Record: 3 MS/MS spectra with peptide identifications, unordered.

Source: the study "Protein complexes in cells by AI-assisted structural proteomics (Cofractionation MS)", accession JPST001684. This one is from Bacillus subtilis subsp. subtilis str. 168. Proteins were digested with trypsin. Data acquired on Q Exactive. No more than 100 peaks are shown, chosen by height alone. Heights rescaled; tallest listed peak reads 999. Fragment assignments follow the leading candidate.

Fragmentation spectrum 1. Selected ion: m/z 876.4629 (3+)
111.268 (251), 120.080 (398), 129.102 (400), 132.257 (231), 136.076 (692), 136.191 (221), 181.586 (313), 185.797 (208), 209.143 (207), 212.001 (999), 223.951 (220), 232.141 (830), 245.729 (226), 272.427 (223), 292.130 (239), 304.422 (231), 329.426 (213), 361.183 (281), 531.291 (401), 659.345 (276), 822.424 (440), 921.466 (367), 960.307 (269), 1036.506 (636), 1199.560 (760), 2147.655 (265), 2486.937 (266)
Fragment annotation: 232.141 is y(2); 1199.560 is y(10); 136.076 is imm. Y; 1036.506 is y(9); 822.424 is y(7); 531.291 is y(5); 120.080 is imm. F; 921.466 is y(8); 361.183 is y(3); 659.345 is y(6); 292.130 is YQ internal
Candidate: GGFTLTKPLADITLYDVYQAVEGR, 90%
Species: Bacillus subtilis | Order taken from the database: G1-L14, A20-V21, G23-R24

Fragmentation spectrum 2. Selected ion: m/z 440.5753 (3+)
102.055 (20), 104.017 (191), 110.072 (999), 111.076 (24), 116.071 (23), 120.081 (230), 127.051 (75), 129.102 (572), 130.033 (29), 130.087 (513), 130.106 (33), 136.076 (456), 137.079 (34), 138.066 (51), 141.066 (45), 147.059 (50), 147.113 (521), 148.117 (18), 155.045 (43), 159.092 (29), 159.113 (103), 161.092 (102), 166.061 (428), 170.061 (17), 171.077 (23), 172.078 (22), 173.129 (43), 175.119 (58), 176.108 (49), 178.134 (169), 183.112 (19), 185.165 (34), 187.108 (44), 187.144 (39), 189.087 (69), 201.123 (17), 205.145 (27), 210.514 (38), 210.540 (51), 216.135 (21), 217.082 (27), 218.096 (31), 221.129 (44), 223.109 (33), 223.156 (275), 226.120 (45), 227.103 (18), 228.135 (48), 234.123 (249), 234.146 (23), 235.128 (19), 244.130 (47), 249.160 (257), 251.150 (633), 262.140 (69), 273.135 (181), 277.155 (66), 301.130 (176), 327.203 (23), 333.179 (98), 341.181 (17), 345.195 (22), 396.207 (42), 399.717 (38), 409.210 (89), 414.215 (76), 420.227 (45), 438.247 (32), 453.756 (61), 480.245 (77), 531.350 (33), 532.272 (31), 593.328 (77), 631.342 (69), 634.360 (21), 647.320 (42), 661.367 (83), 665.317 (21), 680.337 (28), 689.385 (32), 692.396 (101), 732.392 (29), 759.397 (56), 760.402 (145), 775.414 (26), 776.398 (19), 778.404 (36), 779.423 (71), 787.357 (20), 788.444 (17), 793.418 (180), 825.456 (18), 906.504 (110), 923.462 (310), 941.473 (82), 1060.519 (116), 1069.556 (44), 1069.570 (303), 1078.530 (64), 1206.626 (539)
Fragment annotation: 110.072 is imm. H; 251.150 is b(2); 129.102 is y(1)-H2O; 1206.626 is y(9); 147.113 is y(1); 130.087 is y(1)-NH3; 136.076 is imm. Y; 1069.570 is y(8); 223.156 is a(2); 249.160 is YI-CO internal; 120.081 is imm. F; 273.135 is HY-CO internal; 793.418 is y(6); 301.130 is HY internal; 906.504 is y(7); 409.210 is y(3); 414.215 is b(3); 262.140 is y(2); 277.155 is YI internal; 453.756 is y(7)++; 244.130 is y(2)-H2O; 396.207 is b(3)-H2O; 137.079 is imm. Y iso1; 130.106 is y(1)-H2O iso1; 680.337 is y(5); 775.414 is y(6)-H2O; 111.076 is imm. H iso1; 776.398 is y(6)-NH3; 148.117 is y(1) iso1
Candidate: LHYIIRDFDK, 99%
Species: Bacillus subtilis | Order taken from the database: R6-D7

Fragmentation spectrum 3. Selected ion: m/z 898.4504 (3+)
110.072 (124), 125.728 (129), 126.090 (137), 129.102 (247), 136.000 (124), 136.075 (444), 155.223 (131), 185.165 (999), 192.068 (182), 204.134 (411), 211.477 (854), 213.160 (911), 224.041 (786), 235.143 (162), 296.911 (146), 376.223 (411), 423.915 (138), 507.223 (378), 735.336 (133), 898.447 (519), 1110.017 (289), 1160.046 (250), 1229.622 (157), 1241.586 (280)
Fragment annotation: 185.165 is a(2); 213.160 is b(2); 898.447 is precursor+++; 136.075 is imm. Y; 204.134 is y(2); 376.223 is b(3); 507.223 is y(4); 129.102 is y(1)-H2O; 735.336 is y(6); 110.072 is imm. H
Candidate: IVYVGHELPNRAEEIHTIDC[+71.0371]EGK, 90%
Species: Bacillus subtilis